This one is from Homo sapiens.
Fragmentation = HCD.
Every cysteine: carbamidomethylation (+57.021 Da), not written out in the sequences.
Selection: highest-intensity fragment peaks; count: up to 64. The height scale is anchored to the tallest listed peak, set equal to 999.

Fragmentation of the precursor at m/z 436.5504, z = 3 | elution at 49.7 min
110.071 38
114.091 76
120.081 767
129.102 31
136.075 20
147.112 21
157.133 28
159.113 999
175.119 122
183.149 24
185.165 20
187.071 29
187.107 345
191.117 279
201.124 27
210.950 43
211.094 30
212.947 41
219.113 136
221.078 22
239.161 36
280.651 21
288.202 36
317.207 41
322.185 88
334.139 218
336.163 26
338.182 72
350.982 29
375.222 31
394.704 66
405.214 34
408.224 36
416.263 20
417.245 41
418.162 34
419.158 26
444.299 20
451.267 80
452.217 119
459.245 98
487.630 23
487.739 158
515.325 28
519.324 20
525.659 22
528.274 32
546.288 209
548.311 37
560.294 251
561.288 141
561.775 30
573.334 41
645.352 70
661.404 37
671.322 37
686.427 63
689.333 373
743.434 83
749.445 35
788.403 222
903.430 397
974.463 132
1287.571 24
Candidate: SVFADVETHFR - 0.99
Modified residues: none
Precursor error: -0.9 ppm
Share of listed intensity explained: 74%
Stretches of unproven order: S1-V2
Assignments: 110.071 = immonium H, 120.081 = immonium F, 159.113 = a2, 175.119 = y1, 187.071 = internal AD, 187.107 = b2, 191.117 = internal FA-CO, 219.113 = internal FA, 280.651 = y4++, 322.185 = y2, 334.139 = internal FAD, 336.163 = y5-H2O++, 394.704 = y6++, 405.214 = b4, 452.217 = y7++, 459.245 = y3, 487.739 = y8++, 560.294 = y4, 671.322 = y5-H2O, 689.333 = y5, 788.403 = y6, 903.430 = y7, 974.463 = y8